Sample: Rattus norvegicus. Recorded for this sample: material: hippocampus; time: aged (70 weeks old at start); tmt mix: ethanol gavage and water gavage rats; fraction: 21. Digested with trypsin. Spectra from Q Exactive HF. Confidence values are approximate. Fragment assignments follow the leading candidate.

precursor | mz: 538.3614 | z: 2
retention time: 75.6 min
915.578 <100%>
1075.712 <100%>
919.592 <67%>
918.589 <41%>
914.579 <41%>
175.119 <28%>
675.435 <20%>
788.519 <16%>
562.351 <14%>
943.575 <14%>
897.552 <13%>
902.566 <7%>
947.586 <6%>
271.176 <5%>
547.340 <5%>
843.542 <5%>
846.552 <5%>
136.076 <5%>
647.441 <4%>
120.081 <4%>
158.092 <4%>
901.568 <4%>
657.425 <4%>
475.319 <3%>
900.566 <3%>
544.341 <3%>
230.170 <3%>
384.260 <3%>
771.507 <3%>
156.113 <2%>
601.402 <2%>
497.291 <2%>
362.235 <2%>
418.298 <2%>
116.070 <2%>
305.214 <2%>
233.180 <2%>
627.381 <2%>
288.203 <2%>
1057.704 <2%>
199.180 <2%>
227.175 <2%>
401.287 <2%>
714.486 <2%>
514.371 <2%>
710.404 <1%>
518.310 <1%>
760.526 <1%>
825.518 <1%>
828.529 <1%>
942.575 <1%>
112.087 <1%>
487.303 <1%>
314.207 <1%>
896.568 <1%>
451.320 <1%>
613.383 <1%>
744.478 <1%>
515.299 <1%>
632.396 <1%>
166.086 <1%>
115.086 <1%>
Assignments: 175.119 is y1 +R | 288.203 is y2 +L | 401.287 is y3 +I | 514.371 is y4 +I | 601.402 is y5 +S | 714.486 is y6 +I | 362.235 is b1 +(+304.21)-G | 475.319 is b2 +I | 562.351 is b3 +S | 675.435 is b4 +I | 788.519 is b5 +I | 158.092 is y1-NH3 | 271.176 is y2-NH3 | 384.260 is y3-NH3 | 544.341 is b3-H2O | 657.425 is b4-H2O | 647.441 is a4 | 760.526 is a5 | 1075.712 is precursor | 112.087 is immonium R-NH3 | 305.214 is tag ion
Sequence: (+304.21)-GISIILR
Probability: 0.65
Other contenders: (+304.21)-GLSILLR - 0.25; (+304.21)-GLSLLLR - 0.05
Leucine and isoleucine cannot be told apart here.